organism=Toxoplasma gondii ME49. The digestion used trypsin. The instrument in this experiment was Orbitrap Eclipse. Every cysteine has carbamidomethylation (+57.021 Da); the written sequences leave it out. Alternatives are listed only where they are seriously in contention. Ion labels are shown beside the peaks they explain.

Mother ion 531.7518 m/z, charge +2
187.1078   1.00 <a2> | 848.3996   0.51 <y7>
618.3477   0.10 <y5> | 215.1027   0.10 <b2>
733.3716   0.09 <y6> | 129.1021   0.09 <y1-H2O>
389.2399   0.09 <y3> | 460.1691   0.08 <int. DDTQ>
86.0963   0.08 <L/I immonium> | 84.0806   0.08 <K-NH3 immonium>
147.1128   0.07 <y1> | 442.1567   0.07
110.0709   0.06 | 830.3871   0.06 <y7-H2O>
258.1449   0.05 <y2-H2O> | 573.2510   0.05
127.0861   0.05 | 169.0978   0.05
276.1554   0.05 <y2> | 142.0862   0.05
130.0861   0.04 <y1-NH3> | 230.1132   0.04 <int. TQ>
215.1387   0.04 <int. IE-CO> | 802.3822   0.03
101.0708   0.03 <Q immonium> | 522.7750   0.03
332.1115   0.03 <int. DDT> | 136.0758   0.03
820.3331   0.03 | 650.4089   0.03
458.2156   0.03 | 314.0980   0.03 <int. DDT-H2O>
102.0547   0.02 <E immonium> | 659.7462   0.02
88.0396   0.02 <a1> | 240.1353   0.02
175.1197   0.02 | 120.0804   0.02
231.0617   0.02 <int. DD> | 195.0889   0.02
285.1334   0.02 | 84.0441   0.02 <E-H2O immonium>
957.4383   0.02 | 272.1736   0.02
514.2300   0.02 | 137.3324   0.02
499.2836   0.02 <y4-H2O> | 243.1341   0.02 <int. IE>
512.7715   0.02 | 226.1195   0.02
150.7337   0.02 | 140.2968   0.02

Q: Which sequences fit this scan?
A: DVDDTQIEK - very strong, 99%